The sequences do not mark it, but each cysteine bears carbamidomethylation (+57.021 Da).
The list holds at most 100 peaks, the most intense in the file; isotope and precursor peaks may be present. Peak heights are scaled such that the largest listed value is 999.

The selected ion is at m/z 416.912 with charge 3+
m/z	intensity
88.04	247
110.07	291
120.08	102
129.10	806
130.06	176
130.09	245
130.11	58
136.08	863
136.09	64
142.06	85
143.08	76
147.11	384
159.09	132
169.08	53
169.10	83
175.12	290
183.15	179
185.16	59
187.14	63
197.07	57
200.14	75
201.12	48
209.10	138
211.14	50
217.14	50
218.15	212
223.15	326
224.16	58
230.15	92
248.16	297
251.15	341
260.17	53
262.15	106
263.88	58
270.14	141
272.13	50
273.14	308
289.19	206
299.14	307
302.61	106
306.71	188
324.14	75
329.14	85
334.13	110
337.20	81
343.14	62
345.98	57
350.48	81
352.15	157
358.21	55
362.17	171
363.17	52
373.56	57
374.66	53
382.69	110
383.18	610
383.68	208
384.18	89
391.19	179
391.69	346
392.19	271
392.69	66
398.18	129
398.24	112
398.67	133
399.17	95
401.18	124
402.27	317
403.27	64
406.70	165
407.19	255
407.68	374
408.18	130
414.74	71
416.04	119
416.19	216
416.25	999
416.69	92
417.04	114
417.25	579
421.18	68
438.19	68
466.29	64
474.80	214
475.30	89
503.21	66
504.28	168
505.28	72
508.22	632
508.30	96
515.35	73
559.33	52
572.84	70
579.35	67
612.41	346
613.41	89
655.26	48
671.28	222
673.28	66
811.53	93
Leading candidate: NWHAKPILAAK
Conf.: almost certain, 99%
PTMs: none | Formula: C59H93N17O13 | Monoisotopic mass: 1247.7139 Da | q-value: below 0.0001 | Protein: Alkaline phosphatase 4 (BATR1942_02305, A0ABM5LUH3) | Position in protein: 341-351 | Protein's organism: Bacillus atrophaeus | Observed mass: 1247.714 Da | Order taken from the database: N1-W2, A4-K5
Annotation: 110.07 is imm. H, 129.10 is y1-H2O, 130.09 is y1-NH3, 130.11 is y1-H2O 13C, 147.11 is y1, 159.09 is imm. W, 200.14 is y2-H2O, 201.12 is y2-NH3, 218.15 is y2, 273.14 is a2, 289.19 is y3, 306.71 is y6 2+, 337.20 is internal HAK, 402.27 is y4, 403.27 is y4 13C, 438.19 is b3, 474.80 is y9 2+, 475.30 is y9 2+ 13C, 515.35 is y5, 559.33 is y10-NH3 2+, 612.41 is y6, 613.41 is y6 13C, 811.53 is y8

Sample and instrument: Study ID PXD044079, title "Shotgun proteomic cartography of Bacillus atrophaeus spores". Sample origin: Bacillus atrophaeus ATCC 9372. Sample conditions: strain: ATCC 9372; material: spores; extract: SDS-PAGE single band, trypsin digest. Protease for the digest: trypsin. The spectra were recorded on Q Exactive HF.